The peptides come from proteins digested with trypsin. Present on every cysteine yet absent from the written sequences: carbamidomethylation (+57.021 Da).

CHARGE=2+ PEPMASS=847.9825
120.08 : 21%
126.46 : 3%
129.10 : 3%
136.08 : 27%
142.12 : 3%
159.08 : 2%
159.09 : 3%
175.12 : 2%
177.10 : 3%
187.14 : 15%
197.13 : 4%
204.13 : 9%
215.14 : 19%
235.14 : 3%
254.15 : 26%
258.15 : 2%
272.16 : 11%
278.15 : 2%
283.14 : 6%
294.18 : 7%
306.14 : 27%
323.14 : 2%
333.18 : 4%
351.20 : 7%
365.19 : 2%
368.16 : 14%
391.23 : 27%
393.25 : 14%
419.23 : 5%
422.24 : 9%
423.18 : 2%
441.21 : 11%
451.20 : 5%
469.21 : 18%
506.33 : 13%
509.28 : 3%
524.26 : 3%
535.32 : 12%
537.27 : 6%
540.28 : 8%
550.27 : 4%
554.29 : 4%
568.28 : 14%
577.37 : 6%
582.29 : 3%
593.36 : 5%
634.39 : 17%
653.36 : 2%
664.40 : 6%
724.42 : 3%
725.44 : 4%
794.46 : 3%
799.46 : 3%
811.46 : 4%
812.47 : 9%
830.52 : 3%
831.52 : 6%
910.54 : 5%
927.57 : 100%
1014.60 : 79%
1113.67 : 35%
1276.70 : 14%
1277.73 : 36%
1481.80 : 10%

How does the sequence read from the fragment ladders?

Precursor record: m/z 847.9825 | charge 2+ | neutral mass 1693.950 Da.

Reading from the C-terminal end, the y series starts at water plus a proton (19.018):
y2 204.13: +185.11 = possibly G + K
y3 351.20: +147.07 = F
y4 422.24: +71.04 = A
y5 535.32: +113.08 = L/I
y6 634.39: +99.07 = V
y8 830.52: +196.13 = possibly P + V
y9 927.57: +97.05 = P
y10 1014.60: +87.03 = S
y11 1113.67: +99.07 = V
From the end of the y ladder to the whole peptide (MH+): 581.29 = a gap of unknown composition

b series, N-terminal end first, starting from the mass of a proton (1.007):
b2 215.14: +214.13 = possibly L/I + T
b3 272.16: +57.02 = G
b4 419.23: +147.07 = F
b5 582.29: +163.06 = Y

Sequence with mass gaps: <gap 214.13>GFYVSP<gap 196.13>VLAF<gap 185.11>. Leu and Ile weigh the same, so both are written L.

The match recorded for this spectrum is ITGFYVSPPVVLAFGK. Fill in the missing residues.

214.13: IT, 214.132 by calculation
196.13: PV, 196.121 by calculation
185.11: GK, 185.116 by calculation
Peptide mass: 1693.944 Da (calculated).

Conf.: confident
Peak annotations: 120.08 imm. F, 129.10 y1-H2O, 136.08 imm. Y, 159.08 int. TG, 187.14 a2, 197.13 b2-H2O, 204.13 y2, 215.14 b2, 254.15 b3-H2O, 272.16 b3, 294.18 int. PPV, 306.14 int. TGF, 351.20 y3, 368.16 int. GFY, 391.23 a4, 393.25 int. PPVV, 419.23 b4, 422.24 y4, 469.21 int. TGFY, 506.33 int. PPVVL, 535.32 y5, 554.29 a5, 577.37 int. PPVVLA, 582.29 b5, 634.39 y6, 830.52 y8, 910.54 y9-NH3, 927.57 y9, 1014.60 y10, 1113.67 y11